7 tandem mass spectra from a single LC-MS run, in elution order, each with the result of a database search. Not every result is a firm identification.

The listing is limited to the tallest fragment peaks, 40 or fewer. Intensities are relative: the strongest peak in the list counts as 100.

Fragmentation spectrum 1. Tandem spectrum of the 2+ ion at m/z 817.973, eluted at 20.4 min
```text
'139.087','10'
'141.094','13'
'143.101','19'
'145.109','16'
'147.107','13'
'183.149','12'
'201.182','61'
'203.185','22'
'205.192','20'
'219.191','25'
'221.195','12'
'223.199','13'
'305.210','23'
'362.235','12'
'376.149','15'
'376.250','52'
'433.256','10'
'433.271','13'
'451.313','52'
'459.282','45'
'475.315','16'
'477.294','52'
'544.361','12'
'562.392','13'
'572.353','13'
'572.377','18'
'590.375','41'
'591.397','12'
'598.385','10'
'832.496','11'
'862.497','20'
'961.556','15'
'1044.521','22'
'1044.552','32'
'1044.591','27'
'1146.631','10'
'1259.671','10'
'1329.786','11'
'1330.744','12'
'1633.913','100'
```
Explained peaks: y1 +K(itraq8) at 451.313, y2 +F at 598.385, y4 +YA at 832.496, y6 +PD at 1044.552, b1 +(itraq8)-A at 376.250, b2 +T at 477.294, b3 +I at 590.375, b2-H2O at 459.282, b3-H2O at 572.377, a3 at 562.392, internal-PDY at 376.149, tag ion at 305.210
Top hit: (itraq8)-ATIPDYAFK(itraq8) at M+1
Conf.: confident
Runners-up: nothing close

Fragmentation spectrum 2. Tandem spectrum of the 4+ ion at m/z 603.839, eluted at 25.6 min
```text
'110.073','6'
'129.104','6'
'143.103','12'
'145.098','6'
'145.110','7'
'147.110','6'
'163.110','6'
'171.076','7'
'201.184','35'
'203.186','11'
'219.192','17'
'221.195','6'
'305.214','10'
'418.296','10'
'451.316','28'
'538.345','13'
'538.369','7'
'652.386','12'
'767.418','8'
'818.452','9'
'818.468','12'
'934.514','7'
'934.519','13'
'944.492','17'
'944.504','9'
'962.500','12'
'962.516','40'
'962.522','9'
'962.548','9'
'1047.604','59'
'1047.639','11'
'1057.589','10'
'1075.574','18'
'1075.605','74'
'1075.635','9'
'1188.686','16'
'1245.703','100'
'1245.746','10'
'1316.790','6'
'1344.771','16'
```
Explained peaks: y1 +K(itraq8) at 451.316, y2 +S at 538.345, y3 +N at 652.386, y4 +D at 767.418, b1 +(itraq8)-L at 418.296, b4 +R(cit)QD at 818.468, b6 +GS at 962.522, b7 +L at 1075.605, b8 +I at 1188.686, b9 +G at 1245.703, b10 +V at 1344.771, b6-H2O at 944.504, b7-H2O at 1057.589, a6 at 934.519, a7 at 1047.604, tag ion at 305.214
Top hit: (itraq8)-LR(cit)QDGSLIGVLSTDNSK(itraq8)
Conf.: likely
Runners-up: (itraq8)-LRQ(deam)DGSLIGVLSTDNSK(itraq8) - unlikely
The peaks do not settle the modification site.

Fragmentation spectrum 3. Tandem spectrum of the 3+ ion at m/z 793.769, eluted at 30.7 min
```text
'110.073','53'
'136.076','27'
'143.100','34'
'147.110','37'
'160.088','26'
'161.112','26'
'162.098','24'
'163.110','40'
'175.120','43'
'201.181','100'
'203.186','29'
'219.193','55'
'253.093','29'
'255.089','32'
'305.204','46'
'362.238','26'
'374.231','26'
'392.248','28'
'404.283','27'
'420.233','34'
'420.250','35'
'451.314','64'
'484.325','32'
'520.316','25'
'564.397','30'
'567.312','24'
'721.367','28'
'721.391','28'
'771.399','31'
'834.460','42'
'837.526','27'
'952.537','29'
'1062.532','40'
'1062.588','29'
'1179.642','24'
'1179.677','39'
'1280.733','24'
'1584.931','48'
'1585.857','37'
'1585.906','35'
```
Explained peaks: y1 +K(itraq8) at 451.314, y2 +L at 564.397, y5 +MAA at 837.526, y6 +D at 952.537, b1 +(itraq8)-S at 392.248, b5 at 721.367, b6 +L at 834.460, b8 +LD at 1062.588, b12^2 at 771.399, immonium H at 110.073
Top hit: (itraq8)-SQSGGLLDVQHDMAALK(itraq8) at M+1
Conf.: confident
Runners-up: nothing close

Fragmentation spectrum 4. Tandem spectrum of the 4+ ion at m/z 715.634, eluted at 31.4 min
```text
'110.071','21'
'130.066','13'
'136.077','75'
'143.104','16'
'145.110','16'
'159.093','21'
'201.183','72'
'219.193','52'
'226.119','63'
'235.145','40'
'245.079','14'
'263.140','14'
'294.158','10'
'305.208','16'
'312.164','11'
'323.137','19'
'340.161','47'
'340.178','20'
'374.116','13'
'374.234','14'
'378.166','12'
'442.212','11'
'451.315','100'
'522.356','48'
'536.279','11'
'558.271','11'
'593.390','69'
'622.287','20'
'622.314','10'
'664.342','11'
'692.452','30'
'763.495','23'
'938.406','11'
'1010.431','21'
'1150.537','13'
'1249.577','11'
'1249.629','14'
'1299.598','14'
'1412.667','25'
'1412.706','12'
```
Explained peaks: y1 +K(itraq8) at 451.315, y2 +A at 522.356, y3 +A at 593.390, y4 +V at 692.452, y5 +A at 763.495, b2 +VY at 263.140, b3 +D at 378.166, b11 at 1299.598, b12 +L at 1412.667, a2 at 235.145, internal-PQ at 226.119, internal-GHV at 294.158, internal-PQN at 340.161, internal-DEE at 374.116, immonium H at 110.071, immonium Y at 136.077
Top hit: VYDEELQEGHVLVVPQNFAVAAK(itraq8)
Conf.: probable
Runners-up: nothing close

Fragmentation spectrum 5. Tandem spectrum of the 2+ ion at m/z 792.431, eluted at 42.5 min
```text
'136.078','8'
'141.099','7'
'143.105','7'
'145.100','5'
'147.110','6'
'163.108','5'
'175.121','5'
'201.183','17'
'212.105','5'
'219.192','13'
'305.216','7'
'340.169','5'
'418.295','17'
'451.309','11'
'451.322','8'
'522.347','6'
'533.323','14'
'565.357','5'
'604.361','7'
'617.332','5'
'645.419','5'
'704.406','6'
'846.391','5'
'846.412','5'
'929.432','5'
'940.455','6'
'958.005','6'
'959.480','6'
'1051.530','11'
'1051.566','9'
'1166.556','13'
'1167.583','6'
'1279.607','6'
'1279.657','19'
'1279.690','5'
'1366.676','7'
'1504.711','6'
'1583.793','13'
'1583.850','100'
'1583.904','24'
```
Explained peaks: y1 +R at 175.121, y6 at 704.406, y9 +AFE at 1051.530, y10 +N(deam) at 1166.556, b1 +(itraq8)-L at 418.295, b2 +N(deam) at 533.323, b3 +A at 604.361, prec at 1583.850
Top hit: (itraq8)-LN(deam)AFESLELSR
Conf.: confident
Runners-up: nothing close

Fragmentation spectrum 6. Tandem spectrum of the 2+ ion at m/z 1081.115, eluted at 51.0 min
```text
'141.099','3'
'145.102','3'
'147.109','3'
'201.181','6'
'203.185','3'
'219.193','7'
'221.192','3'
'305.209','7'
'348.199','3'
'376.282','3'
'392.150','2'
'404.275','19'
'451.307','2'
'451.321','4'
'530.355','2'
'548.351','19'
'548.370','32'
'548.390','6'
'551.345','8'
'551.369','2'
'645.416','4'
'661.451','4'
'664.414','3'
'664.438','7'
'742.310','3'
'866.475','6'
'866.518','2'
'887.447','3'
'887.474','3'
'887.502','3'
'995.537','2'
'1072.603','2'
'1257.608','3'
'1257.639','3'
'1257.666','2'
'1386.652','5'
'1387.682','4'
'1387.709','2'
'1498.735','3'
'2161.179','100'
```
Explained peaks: y1 +K(itraq8) at 451.321, y2 +P at 548.370, y3 +L at 661.451, b1 +(itraq8)-V at 404.275, b2 +F at 551.345, b3 +I at 664.438, b6 +SDE at 995.537, b8 +FD at 1257.639, b9 +E at 1386.652, y2-H2O at 530.355, a1 at 376.282
Top hit: (itraq8)-VFISDEFDELLPK(itraq8) at M+1
Conf.: confident
Runners-up: nothing close

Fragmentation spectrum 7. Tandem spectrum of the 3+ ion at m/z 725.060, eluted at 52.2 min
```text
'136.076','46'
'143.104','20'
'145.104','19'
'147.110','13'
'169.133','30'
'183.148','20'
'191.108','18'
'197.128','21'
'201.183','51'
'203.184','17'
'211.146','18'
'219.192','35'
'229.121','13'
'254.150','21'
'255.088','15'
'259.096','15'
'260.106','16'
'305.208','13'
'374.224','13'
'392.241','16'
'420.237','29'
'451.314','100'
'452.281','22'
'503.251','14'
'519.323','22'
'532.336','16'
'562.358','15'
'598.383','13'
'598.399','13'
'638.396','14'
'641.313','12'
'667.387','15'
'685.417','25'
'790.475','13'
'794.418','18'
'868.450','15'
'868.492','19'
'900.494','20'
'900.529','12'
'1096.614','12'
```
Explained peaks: y1 +K(itraq8) at 451.314, y2 +F at 598.383, y3 +S at 685.417, y6 +GAS at 900.494, y8 +PV at 1096.614, tag ion at 305.208
Top hit: LAMQEFMILPVGASSFK(itraq8)
Conf.: probable
Runners-up: nothing close

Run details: Sampled organism(s): Arachis hypogaea. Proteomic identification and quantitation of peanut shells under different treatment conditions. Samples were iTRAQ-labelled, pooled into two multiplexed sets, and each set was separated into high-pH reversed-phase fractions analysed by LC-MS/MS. Conditions of this sample: run type: fraction series; material: shell; extract: high-pH reversed-phase peptide fraction; itraq channels: mixed treatment conditions. Proteolysis: trypsin. Run on TripleTOF 5600.